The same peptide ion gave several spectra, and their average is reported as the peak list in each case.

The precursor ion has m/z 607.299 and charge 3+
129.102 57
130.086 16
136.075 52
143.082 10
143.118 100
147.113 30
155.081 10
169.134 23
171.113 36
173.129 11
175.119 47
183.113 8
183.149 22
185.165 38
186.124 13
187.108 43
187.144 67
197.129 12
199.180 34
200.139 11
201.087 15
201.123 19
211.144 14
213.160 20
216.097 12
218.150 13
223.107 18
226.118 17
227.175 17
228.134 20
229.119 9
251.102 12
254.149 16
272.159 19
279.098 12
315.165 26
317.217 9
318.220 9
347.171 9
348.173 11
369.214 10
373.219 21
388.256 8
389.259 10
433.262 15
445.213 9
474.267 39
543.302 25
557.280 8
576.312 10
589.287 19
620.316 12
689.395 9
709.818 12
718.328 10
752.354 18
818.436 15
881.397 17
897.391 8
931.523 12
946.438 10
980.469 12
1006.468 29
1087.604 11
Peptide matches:
1. GITINTSH(+15.99)VEYDTPTR (confident, 99%)
PTMs: oxidation on H8
Molecular formula: C77H122N22O29
Order taken from the database: G1-I2, N5-H8, P14-T15
Interpreted peaks:
| m/z | ion |
|---|---|
| 136.075 | Imm-Y |
| 143.118 | a2 |
| 171.113 | b2 |
| 175.119 | y1 |
| 254.149 | b3-18 |
| 272.159 | b3 |
| 373.219 | y3 |
| 474.267 | y4 |
| 589.287 | y5 |
| 709.818 | y12-17^2 |
| 718.328 | y12^2 |
| 752.354 | y6 |
| 881.397 | y7 |
| 980.469 | y8 |

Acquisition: Sampled organism(s): Escherichia coli. Dissociation method: HCD.